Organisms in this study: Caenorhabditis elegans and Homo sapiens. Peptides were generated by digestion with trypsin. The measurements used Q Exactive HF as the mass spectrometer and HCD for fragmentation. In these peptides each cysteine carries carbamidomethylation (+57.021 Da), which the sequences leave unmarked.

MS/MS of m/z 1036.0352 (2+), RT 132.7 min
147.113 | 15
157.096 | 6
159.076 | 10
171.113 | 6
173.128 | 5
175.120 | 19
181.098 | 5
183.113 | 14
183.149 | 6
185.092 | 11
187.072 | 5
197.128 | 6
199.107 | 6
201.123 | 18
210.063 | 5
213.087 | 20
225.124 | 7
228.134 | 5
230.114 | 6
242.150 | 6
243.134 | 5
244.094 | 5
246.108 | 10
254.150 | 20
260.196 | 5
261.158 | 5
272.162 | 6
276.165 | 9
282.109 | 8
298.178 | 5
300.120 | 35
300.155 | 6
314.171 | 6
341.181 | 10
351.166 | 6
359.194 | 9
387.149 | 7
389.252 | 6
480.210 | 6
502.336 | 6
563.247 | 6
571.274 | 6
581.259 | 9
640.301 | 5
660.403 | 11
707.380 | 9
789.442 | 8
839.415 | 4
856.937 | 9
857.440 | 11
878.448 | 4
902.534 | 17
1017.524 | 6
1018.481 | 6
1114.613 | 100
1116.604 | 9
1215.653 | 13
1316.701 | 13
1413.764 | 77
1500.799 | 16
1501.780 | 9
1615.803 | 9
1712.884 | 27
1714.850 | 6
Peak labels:
175.120 y1 +R
276.165 y2 +T
389.252 y3 +L
502.336 y4 +L
660.403 y6 +SA
789.442 y7 +E
902.534 y8 +I
1114.613 y10 +PD
1215.653 y11 +T
1316.701 y12 +T
1413.764 y13 +P
707.380 y13^2+
1500.799 y14 +S
1615.803 y15 +D
1712.884 y16 +P
856.937 y16^2+
201.123 b2 +IS
272.162 b3 +A
359.194 b4 +S
571.274 b6 +PD
183.113 b2-18
254.150 b3-18
341.181 b4-18
640.301 b7-18
173.128 a2
157.096 internal-SP-28
159.076 internal-SA
171.113 internal-PT-28
181.098 internal-PT-18
185.092 internal-SP
199.107 internal-PT
213.087 internal-PD
225.124 internal-IE-18
243.134 internal-IE
246.108 internal-SAS
282.109 internal-SPD-18
300.120 internal-SPD
300.155 internal-PTT
387.149 internal-SPDS
857.440 y16^2+ M+1
What it could be:
#1 ISASPDSPTTPDIESALLTR [very strong]
Mods: none
Chemical formula: C88H147N23O34
Matched intensity: 80%
Backbone bonds with an ion: 16 of 19
Protein's organism: Caenorhabditis elegans
Neutral mass: 2070.056 Da
Residues the ladder does not order: I1-S2, P11-D12, S15-A16